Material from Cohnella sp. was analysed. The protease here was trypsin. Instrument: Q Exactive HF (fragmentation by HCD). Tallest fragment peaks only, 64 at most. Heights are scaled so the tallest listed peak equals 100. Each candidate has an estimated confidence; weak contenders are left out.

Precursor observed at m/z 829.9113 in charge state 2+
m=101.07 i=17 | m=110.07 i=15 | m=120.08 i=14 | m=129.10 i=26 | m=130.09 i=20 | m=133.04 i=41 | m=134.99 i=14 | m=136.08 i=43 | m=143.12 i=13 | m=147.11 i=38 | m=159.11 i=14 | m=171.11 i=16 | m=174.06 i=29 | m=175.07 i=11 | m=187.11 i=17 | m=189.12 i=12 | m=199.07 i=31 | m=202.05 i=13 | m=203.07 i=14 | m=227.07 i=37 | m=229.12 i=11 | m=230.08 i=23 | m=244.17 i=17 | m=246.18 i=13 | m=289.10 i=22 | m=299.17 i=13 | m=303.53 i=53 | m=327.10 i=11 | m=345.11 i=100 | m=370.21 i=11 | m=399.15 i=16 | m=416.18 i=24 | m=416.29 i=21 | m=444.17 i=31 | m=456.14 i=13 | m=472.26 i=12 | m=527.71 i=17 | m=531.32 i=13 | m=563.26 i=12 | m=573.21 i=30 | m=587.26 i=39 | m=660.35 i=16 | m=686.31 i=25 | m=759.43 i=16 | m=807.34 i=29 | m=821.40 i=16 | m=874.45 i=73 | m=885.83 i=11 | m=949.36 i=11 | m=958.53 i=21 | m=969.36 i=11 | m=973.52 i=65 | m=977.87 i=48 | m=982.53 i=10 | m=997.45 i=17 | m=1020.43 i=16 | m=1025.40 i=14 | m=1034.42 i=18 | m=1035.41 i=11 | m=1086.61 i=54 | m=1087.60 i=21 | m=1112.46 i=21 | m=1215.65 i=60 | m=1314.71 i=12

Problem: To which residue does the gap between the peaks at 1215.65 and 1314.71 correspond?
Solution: Peak-to-peak difference 99.06; matches valine (V), residue mass 99.07.

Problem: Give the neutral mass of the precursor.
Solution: It comes to 1657.808 Da, via (m/z − 1.00728) × 2.

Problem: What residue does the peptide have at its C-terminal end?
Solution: Residue: lysine (K).

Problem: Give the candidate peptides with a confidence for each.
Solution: DGGDVELVDVEDGIVK (almost certain, 99%)

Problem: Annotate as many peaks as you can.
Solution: 129.10: y1-H2O+, 130.09: y1-NH3+, 143.12: GI-CO internal, 147.11: y1+, 171.11: GI internal, 229.12: VE internal, 230.08: b3+, 246.18: y2+, 327.10: b4-H2O+, 345.11: b4+, 416.18: a5+, 416.29: y4+, 444.17: b5+, 531.32: y5+, 573.21: b6+, 660.35: y6+, 686.31: b7+, 759.43: y7+, 821.40: p-NH3++, 874.45: y8+, 973.52: y9+, 1086.61: y10+, 1215.65: y11+, 1314.71: y12+

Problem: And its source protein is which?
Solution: NifU family protein (KB449_04830, A0ABT6TBQ6, Cohnella hashimotonis), residues 28 to 43.